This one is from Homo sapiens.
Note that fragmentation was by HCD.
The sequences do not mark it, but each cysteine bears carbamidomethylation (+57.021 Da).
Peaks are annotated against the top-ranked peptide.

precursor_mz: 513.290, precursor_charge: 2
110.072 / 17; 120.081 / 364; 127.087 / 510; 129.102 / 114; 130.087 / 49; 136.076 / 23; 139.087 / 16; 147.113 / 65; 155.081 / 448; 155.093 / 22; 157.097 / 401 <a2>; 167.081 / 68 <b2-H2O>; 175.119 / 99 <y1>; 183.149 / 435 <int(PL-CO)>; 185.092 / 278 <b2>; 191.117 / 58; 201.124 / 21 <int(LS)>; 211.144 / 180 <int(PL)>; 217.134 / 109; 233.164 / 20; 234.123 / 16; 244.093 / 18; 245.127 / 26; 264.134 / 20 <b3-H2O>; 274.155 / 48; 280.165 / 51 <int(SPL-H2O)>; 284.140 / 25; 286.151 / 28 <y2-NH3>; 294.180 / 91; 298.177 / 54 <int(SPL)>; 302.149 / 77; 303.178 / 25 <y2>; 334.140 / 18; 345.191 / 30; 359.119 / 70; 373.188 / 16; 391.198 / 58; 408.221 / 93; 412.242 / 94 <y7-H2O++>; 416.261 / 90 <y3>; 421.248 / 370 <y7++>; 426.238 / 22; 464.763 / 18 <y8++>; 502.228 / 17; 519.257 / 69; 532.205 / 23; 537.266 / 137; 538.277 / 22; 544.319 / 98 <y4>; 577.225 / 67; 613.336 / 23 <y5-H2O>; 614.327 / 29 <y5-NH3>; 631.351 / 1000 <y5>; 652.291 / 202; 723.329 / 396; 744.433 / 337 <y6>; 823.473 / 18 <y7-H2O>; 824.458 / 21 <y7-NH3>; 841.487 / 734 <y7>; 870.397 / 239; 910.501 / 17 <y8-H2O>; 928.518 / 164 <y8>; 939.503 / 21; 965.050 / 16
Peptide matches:
1. PSPLSQLQR - 0.99
Modified residues: none | Calculated mass: 1024.5665 Da | Cleavages seen: 8 of 8 | Taxon: Homo sapiens | Observed mass: 1024.565 Da